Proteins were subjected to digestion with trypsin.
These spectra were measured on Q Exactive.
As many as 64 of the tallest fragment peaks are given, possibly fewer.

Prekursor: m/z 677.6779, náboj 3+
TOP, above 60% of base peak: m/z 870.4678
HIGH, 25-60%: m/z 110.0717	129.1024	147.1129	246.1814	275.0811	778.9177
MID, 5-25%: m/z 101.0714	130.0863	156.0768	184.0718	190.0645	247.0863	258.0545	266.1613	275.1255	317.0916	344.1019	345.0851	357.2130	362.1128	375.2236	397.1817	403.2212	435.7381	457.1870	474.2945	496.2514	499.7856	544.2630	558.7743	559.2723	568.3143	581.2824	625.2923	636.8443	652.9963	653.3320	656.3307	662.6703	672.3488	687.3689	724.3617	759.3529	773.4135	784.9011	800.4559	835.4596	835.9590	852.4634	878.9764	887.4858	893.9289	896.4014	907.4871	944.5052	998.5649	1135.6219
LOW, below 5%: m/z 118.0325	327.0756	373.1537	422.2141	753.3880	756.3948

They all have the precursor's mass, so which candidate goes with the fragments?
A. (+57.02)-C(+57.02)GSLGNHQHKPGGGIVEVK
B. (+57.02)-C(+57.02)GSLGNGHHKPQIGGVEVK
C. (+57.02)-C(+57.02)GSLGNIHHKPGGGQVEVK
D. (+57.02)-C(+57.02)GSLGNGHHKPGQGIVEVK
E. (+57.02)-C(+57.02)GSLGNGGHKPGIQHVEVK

C, i.e. (+57.02)-C(+57.02)GSLGNIHHKPGGGQVEVK.

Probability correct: 90%
Labelled peaks: 870.4678 [y9] | 275.0811 [b2] | 129.1024 [y1-H2O] | 110.0717 [H immonium] | 246.1814 [y2] | 147.1129 [y1] | 778.9177 [y15++] | 190.0645 [a1] | 266.1613 [internal HK] | 907.4871 [y18++] | 878.9764 [y17++] | 362.1128 [b3] | 130.0863 [y1-NH3] | 435.7381 [y9++] | 101.0714 [Q immonium] | 998.5649 [y10] | 835.9590 [y16++ iso1] | 835.4596 [y16++] | 247.0863 [a2] | 275.1255 [internal HH] | 1135.6219 [y11] | 773.4135 [y8] | 581.2824 [b10++] | 344.1019 [b3-H2O] | 636.8443 [y12++] | 403.2212 [internal HHK] | 397.1817 [internal PGGGQ] | 499.7856 [y10++] | 357.2130 [y3-H2O] | 496.2514 [internal PGGGQV] | 896.4014 [b8] | 759.3529 [b7] | 457.1870 [b4-H2O] | 375.2236 [y3] | 852.4634 [y9-H2O] | 568.3143 [y11++] | 474.2945 [y4] | 756.3948 [y8-NH3] | 422.2141 [internal GNIH]